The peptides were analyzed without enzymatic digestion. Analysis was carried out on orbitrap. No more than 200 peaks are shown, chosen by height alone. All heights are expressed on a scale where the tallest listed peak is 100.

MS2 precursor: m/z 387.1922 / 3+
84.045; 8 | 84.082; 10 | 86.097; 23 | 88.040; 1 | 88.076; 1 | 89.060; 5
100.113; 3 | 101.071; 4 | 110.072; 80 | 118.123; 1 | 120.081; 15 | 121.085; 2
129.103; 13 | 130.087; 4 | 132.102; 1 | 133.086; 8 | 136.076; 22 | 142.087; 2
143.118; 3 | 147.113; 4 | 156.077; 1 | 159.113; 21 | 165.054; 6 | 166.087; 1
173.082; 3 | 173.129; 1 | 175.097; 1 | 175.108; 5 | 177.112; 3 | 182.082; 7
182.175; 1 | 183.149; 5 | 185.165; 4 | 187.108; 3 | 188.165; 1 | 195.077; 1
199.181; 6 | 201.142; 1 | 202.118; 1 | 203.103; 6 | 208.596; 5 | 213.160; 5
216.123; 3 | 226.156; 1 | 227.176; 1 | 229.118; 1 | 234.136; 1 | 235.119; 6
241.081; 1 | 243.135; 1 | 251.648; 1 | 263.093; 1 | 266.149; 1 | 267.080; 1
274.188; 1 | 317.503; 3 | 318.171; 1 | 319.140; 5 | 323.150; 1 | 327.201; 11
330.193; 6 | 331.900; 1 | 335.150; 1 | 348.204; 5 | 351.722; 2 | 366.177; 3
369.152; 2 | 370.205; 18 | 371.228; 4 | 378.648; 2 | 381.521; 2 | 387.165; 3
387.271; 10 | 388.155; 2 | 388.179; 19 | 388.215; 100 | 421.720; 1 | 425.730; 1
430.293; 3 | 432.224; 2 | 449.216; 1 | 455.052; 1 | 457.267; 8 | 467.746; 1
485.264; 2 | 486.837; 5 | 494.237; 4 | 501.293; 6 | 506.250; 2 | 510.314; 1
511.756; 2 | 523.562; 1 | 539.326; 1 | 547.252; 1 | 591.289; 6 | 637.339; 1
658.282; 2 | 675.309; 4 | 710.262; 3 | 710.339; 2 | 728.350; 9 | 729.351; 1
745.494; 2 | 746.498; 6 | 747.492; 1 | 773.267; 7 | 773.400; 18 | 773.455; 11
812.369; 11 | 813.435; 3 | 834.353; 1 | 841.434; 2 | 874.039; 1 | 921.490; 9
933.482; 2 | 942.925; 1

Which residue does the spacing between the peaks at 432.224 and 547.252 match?
A difference of 115.028 is observed; it matches aspartate (D), residue mass 115.027.

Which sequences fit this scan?
HPLHQDLHY
Match confidence: near certain, 99%
Could also be: none

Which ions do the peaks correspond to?
Imm-H = 110.072; Imm-L/I = 86.097; Imm-Y = 136.076; y(6) = 812.369; b(6) = 728.350; Imm-Q-NH3 = 84.045; a(4) = 457.267; y(1) = 182.082; b(3)-H2O = 330.193; b(2) = 235.119; internal PLHQD = 591.289; b(3) = 348.204; y(2) = 319.140; internal LHQD = 494.237; Imm-Q = 101.071; y(5) = 675.309; internal DLH = 366.177; a(7) = 813.435; y(3) = 432.224; y(8)++ = 511.756; b(6)-H2O = 710.339; y(5)-NH3 = 658.282; b(7) = 841.434; b(4) = 485.264; prec-NH3+++ = 381.521; b(6) M+1 = 729.351; y(4) = 547.252; Imm-D = 88.040; b(4)++ = 243.135

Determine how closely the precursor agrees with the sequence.
A theoretical m/z of 387.1930 puts the error at -2.0 ppm.

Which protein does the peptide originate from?
Phytanoyl-CoA dioxygenase, peroxisomal (PHYH, O14832), residues 172 to 180.